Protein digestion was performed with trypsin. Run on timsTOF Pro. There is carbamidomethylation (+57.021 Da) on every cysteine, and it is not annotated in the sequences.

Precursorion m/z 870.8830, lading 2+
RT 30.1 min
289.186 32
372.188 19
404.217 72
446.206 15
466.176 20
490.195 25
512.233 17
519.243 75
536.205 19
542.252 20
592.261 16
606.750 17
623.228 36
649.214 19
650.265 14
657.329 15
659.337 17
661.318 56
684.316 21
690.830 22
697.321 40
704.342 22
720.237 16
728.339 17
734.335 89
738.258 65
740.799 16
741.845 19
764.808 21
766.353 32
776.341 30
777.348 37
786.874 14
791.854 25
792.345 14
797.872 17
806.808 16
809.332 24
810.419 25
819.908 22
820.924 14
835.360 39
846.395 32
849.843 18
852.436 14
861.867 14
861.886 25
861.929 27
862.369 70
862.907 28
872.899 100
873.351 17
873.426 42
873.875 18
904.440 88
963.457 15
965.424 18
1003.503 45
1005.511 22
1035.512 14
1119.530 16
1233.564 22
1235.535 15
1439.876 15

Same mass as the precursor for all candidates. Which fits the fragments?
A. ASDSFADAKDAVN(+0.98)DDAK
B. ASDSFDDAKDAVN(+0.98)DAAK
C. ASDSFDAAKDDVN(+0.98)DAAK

ASDSFDDAKDAVN(+0.98)DAAK, listed as B.

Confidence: 99%
Assigned peaks: {"y3": 289.186, "y4": 404.217, "b5-H2O": 490.195, "y5": 519.243, "b6": 623.228, "y13++": 690.830, "b7-H2O": 720.237, "y14++": 734.335, "b7": 738.258, "y15++": 791.854, "y16++": 835.360, "precursor-H2O++": 861.867, "precursor-NH3++": 862.369, "y10": 1003.503, "y12": 1233.564}